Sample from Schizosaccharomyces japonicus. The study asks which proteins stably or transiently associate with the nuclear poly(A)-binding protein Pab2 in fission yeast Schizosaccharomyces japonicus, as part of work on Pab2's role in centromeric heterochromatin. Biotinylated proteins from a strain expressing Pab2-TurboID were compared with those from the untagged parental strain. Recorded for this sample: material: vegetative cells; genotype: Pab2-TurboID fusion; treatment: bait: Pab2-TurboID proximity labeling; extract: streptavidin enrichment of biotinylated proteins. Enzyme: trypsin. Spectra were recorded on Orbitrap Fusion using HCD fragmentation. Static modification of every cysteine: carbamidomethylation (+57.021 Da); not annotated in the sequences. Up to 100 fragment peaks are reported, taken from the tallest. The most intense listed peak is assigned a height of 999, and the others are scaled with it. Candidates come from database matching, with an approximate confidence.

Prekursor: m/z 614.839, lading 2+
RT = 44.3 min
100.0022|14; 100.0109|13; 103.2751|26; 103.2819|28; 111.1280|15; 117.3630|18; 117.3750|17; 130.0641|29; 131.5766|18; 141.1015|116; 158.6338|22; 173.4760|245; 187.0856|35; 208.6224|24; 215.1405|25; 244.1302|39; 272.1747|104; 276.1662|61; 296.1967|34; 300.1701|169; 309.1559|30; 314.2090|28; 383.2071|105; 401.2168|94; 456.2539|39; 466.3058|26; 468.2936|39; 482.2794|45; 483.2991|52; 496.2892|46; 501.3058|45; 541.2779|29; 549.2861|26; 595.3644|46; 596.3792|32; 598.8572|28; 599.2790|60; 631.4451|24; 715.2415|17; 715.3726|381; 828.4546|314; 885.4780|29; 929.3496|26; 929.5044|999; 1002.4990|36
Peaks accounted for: 215.1405 [TL internal] | 272.1747 [a2] | 276.1662 [y2] | 296.1967 [TLV-18 internal] | 300.1701 [b2] | 314.2090 [TLV internal] | 383.2071 [b3-18] | 401.2168 [b3] | 456.2539 [y8-18^2+] | 496.2892 [b4-18] | 549.2861 [y9-18^2+] | 595.3644 [b5-18] | 599.2790 [y5-17] | 715.3726 [y6] | 828.4546 [y7] | 929.5044 [y8]
Putative IDs:
1. LWTLVPNETR	90%
Modified residues: none; Elemental formula: C56H89N15O16; Calculated mass: 1227.6612 Da; Bonds covered: 4 of 9; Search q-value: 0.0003; Organism: Schizosaccharomyces japonicus; Observed mass: 1227.663 Da; Residues the ladder does not order: L1-W2, V5-E8, T9-R10